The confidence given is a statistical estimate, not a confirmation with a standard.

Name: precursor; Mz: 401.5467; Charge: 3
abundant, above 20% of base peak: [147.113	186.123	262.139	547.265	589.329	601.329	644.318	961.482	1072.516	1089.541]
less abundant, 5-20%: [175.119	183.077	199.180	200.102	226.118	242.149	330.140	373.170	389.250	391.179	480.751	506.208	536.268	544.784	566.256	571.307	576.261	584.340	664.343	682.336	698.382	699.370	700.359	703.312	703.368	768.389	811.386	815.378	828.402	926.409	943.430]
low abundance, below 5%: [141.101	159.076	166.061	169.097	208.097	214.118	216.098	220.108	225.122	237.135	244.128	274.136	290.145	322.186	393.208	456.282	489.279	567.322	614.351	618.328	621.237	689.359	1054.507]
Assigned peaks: 147.113 is y1 +K, 262.139 is y2 +D, 961.482 is y8, 1089.541 is y9 +Q, 242.149 is b2 +LQ, 699.370 is b6, 828.402 is b7 +E, 244.128 is y2-H2O, 1072.516 is y9-NH3, 536.268 is y9-H2O^2, 225.122 is b2-NH3, 567.322 is b5-H2O, 682.336 is b6-NH3, 811.386 is b7-NH3
Ranking:
* LQETLNELDK | 95%
Precursor mass error: -0.6 ppm; Explained intensity: 44%; Organism: Homo sapiens; Precursor neutral mass: 1201.618 Da; Specificity: one end was not made by the enzyme; Residues whose order the peaks leave open: E3-N6

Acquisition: This one is from Homo sapiens. Experimental condition: strain: HCT116; material: cells; treatment: doxorubicin and biotin; dose: doxorubicin 1 µM; biotin 50 µM; time: 24 h; medium: McCoy's 5A with dialyzed FBS; extract: streptavidin enrichment of biotinylated proteins. The proteins had been digested by trypsin. The measurements were made on Q Exactive. Processing: isotope clusters collapsed and converted to charge 1; other peaks left as measured.